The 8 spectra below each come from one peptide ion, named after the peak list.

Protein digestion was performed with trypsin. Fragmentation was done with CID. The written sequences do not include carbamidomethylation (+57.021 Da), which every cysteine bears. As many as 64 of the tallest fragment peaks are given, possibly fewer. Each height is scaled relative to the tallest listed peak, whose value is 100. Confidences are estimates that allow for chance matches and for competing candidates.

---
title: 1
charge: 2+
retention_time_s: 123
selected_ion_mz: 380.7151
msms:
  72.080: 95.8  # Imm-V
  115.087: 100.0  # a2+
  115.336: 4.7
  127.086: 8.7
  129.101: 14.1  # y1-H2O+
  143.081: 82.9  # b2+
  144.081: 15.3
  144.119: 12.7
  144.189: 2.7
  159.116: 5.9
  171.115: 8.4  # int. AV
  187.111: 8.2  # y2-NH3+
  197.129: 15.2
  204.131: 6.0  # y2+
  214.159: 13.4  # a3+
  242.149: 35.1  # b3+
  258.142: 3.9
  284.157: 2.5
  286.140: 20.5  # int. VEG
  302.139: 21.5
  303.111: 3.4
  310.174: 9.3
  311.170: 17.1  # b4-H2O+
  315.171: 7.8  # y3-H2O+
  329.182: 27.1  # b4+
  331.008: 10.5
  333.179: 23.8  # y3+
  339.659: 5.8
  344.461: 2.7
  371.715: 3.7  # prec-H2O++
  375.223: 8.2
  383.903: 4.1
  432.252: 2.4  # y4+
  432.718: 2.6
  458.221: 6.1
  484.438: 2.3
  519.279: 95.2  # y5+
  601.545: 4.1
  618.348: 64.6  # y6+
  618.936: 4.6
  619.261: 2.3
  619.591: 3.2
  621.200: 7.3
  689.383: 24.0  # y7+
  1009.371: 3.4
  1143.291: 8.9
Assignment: AAVSVEGK (confident, 99%)
PTMs: none; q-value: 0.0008; Precursor neutral mass: 759.416 Da

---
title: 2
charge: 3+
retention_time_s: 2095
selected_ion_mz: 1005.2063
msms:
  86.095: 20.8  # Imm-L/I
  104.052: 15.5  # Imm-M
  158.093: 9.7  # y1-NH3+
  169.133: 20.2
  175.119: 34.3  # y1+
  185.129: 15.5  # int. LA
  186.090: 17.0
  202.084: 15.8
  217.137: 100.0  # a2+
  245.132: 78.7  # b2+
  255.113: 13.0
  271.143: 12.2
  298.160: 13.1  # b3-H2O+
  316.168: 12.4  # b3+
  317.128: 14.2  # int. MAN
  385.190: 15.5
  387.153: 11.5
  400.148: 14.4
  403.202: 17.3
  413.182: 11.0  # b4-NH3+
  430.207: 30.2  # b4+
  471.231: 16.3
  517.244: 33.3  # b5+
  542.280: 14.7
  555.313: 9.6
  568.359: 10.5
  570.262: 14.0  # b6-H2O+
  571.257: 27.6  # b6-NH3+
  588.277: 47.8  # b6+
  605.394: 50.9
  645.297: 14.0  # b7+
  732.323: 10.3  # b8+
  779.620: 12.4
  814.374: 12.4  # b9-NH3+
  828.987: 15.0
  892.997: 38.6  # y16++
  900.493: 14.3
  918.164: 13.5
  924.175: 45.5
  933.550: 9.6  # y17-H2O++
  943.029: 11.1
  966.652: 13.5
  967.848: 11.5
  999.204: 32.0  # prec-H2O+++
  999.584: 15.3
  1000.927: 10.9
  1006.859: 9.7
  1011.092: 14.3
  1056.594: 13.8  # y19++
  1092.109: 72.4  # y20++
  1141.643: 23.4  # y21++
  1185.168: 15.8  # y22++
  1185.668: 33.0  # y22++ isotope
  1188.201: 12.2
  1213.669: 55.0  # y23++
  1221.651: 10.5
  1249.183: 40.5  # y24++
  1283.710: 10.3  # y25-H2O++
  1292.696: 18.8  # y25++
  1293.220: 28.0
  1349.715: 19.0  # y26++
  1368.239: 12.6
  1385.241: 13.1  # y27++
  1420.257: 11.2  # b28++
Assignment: LMANSAGSVADLVEVGIRVEGLADVIMKR (fairly confident, 90%)
PTMs: none; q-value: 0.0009; Precursor neutral mass: 3012.597 Da

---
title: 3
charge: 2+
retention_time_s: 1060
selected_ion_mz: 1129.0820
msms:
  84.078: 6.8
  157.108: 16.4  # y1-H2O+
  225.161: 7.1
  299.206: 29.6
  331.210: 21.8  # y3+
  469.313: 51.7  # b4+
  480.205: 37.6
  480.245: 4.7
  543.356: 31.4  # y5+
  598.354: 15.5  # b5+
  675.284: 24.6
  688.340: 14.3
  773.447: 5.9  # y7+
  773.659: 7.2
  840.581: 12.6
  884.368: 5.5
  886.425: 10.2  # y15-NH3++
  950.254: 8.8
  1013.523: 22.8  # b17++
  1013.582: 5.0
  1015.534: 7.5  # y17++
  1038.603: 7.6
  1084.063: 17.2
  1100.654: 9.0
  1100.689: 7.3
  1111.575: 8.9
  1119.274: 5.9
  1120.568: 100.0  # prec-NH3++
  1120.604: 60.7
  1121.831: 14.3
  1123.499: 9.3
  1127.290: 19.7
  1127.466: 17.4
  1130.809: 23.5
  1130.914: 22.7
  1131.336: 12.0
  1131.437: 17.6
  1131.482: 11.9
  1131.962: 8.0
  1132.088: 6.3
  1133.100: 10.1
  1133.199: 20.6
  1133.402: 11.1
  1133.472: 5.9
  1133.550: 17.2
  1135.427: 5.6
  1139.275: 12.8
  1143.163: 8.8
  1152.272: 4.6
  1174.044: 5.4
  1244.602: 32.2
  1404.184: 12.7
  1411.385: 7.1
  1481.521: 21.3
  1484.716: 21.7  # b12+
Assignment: NLKIETNPCREETEIVVGR (fairly confident, 90%)
PTMs: only the fixed ones; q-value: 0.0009; Precursor neutral mass: 2256.149 Da

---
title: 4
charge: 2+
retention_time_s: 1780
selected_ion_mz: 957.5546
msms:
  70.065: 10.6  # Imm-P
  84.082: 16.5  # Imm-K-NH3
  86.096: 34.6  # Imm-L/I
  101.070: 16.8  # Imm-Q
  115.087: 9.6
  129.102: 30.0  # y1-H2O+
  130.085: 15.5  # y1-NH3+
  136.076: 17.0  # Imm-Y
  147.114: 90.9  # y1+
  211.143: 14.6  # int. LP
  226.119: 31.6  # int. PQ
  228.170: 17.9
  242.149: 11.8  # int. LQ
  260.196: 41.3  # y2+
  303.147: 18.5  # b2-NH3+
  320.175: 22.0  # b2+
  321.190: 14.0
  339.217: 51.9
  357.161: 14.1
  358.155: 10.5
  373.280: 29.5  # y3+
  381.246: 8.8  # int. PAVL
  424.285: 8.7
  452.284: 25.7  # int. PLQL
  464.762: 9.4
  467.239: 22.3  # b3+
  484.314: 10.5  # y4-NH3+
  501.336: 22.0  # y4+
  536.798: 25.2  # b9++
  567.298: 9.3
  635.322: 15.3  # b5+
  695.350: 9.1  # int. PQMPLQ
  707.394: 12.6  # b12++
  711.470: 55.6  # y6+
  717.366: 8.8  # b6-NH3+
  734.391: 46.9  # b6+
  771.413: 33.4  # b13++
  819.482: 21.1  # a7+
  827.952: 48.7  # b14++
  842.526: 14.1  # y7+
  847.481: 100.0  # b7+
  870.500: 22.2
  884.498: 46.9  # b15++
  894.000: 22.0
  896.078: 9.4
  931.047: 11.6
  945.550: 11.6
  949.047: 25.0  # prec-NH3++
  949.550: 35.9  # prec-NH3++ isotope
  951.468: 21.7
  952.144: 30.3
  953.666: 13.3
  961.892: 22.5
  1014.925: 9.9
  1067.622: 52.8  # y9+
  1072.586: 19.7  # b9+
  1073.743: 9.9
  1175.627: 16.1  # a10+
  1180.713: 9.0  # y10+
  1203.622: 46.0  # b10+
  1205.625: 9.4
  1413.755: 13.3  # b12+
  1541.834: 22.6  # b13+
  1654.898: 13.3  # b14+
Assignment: YRFPAVLPQMPLQLIK (confident, 99%)
PTMs: none; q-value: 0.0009; Precursor neutral mass: 1913.095 Da

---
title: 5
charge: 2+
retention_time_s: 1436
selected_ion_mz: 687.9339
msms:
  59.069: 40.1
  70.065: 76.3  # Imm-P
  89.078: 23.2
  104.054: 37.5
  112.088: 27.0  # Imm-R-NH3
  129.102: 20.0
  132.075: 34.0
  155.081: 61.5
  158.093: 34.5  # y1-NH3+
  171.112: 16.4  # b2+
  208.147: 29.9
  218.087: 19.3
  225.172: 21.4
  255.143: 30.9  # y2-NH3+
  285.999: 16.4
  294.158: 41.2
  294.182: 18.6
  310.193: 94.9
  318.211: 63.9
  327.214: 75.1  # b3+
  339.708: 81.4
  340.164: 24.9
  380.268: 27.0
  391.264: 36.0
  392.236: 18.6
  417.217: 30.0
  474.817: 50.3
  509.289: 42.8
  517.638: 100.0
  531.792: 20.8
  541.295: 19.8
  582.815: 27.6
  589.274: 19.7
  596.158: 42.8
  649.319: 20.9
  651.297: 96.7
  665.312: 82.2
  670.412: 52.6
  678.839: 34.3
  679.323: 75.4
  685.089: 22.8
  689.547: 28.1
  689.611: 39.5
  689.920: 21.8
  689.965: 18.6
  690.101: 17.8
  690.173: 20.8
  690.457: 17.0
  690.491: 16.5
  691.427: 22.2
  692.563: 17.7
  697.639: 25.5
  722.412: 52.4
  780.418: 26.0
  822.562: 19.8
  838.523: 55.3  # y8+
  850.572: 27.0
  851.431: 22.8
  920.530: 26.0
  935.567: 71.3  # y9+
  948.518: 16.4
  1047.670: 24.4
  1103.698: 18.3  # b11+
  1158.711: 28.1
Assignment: AVRLPLSLPVGPR (fairly confident, 90%)
PTMs: none; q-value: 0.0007; Precursor neutral mass: 1373.853 Da

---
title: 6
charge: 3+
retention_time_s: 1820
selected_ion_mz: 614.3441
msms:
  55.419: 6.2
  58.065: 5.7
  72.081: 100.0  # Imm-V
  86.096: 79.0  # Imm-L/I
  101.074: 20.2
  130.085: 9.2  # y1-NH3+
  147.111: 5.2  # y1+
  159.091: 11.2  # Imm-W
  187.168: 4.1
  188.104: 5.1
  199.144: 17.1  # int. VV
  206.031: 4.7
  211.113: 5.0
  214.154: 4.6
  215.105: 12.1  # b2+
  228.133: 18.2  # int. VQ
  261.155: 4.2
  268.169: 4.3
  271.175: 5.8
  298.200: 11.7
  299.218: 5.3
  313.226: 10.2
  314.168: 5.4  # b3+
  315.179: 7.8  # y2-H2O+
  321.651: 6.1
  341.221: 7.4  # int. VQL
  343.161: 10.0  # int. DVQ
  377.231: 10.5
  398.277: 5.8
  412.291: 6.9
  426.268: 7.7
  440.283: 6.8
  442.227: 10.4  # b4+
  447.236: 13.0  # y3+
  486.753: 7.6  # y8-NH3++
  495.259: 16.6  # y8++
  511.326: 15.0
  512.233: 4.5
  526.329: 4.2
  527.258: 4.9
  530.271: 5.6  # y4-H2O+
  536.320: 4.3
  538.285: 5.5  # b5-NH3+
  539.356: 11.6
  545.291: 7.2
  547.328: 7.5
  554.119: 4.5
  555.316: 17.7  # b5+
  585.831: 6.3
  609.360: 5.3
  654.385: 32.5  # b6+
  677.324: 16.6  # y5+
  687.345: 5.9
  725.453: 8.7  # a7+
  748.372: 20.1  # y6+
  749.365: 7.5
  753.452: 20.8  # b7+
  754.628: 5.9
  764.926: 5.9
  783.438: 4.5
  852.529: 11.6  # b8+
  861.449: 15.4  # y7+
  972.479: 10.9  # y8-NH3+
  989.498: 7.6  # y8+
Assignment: VDVQLVVVQLAETNWK (confident, 99%)
PTMs: none; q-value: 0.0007; Precursor neutral mass: 1840.010 Da

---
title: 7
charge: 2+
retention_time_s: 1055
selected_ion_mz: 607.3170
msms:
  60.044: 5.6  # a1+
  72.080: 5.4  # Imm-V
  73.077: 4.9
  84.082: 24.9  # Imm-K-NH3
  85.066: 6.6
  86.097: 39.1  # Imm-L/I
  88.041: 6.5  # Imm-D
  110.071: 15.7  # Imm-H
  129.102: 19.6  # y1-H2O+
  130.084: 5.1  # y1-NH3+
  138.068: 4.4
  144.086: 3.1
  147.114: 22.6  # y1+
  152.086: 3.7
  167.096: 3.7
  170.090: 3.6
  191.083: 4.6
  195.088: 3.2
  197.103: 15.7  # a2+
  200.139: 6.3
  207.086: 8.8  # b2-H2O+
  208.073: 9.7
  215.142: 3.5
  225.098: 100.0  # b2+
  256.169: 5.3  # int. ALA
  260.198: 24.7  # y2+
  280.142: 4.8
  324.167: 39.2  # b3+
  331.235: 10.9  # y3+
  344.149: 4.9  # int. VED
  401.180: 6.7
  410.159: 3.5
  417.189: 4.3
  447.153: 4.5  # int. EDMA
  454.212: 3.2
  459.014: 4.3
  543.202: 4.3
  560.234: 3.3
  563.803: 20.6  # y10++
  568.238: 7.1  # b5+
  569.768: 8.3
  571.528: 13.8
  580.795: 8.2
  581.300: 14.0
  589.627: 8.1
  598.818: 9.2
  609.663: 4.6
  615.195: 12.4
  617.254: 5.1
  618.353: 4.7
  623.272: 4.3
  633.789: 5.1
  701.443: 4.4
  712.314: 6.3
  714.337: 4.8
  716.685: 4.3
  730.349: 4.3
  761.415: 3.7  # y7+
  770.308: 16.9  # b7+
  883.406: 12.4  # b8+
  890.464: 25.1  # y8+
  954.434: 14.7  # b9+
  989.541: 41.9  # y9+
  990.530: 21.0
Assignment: SHVEDMALALK (confident, 99%)
PTMs: none; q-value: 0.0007; Precursor neutral mass: 1212.619 Da

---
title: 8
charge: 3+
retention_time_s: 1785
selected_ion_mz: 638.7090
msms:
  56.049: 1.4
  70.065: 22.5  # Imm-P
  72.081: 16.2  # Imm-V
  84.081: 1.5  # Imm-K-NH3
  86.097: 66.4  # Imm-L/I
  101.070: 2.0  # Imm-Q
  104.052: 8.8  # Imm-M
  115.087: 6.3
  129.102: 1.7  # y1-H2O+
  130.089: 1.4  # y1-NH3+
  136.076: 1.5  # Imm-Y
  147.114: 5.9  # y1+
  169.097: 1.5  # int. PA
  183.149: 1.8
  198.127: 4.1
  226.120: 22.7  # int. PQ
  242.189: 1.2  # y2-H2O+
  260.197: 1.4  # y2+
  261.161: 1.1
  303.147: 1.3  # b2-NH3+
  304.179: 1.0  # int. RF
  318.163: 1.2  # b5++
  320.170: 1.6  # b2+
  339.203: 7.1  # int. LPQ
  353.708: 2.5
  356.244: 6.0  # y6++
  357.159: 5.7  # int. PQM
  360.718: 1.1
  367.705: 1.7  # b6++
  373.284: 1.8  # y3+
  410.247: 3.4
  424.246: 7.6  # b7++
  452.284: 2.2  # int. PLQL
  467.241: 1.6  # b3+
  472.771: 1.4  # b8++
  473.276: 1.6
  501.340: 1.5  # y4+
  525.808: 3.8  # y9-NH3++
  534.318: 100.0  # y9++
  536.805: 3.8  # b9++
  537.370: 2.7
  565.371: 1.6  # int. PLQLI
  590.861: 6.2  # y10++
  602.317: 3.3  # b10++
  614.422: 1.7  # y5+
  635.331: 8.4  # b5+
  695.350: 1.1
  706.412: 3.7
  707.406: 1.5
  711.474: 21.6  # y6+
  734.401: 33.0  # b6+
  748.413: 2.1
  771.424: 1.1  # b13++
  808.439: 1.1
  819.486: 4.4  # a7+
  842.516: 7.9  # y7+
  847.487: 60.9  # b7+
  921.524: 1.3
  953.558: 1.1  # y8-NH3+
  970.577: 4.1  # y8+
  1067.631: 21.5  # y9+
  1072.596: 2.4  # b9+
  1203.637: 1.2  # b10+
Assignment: YRFPAVLPQMPLQLIK (confident, 99%)
PTMs: none; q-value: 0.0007; Precursor neutral mass: 1913.105 Da